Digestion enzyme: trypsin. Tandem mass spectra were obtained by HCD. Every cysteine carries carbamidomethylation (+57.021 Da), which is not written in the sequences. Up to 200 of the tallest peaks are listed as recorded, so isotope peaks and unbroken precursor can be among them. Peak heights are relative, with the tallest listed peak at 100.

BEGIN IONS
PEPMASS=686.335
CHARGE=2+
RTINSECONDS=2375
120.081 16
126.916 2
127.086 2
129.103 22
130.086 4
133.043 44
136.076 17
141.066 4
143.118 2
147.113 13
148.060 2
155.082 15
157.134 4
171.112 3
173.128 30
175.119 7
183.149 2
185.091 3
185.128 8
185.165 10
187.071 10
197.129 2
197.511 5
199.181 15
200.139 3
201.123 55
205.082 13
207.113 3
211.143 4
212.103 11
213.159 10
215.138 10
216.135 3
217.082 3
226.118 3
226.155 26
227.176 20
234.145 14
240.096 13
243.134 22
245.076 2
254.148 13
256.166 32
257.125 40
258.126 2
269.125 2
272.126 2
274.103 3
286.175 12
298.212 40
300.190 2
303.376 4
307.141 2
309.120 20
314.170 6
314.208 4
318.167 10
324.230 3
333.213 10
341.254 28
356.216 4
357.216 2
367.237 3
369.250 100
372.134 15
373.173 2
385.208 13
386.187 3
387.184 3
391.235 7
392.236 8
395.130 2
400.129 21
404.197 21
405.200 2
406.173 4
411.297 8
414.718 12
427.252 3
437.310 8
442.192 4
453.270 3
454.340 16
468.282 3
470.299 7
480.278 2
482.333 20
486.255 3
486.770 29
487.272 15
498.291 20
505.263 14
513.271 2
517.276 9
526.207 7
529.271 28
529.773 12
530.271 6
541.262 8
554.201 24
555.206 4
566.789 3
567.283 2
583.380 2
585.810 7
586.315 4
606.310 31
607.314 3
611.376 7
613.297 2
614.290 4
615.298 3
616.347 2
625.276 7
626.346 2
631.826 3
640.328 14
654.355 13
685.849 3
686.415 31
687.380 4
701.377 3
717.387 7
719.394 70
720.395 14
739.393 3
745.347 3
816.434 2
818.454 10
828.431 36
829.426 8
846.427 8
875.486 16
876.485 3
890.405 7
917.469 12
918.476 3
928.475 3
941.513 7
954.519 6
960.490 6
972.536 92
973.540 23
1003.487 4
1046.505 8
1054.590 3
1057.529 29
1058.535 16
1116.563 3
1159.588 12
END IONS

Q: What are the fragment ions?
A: y1 +K at 147.113; y2 +S at 234.145; y3 +V at 333.213; y5 +GD at 505.263; y6 +T at 606.310; y7 +L at 719.394; y8 +V at 818.454; y9 +G at 875.486; y10 +P at 972.536; y10²⁺ at 486.770; y11²⁺ +C at 566.789; b3 +(pyro)-QGA at 240.096; b4 +C at 400.129; b6 +PG at 554.201; y1-H2O at 129.103; y1-NH3 at 130.086; y2-H2O at 216.135; y7-H2O at 701.377; y10-H2O at 954.519; a2 at 141.066; a3 at 212.103; a4 at 372.134; a6 at 526.207; PGV internal at 254.148; GDV internal at 272.126; TGD internal at 274.103; VLT internal at 314.208; PGVL internal at 367.237; TGDV internal at 373.173; LTGD internal at 387.184; PGVLT internal at 468.282; Imm-C(cam) at 133.043; y10²⁺ 13C at 487.272; b6 13C at 555.206; y6 13C at 607.314; y7 13C at 720.395; y9 13C at 876.485; y10 13C at 973.540

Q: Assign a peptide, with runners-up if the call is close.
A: (pyro)-QGACPGVLTGDVSK
How sure: firm, 99%

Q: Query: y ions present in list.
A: y1, y2, y3, y5, y6, y7, y8, y9, y10 and y11.

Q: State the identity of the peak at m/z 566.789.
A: Identity of m/z 566.789: y11²⁺ - the last 11 residues (CPGVLTGDVSK), charge 2+.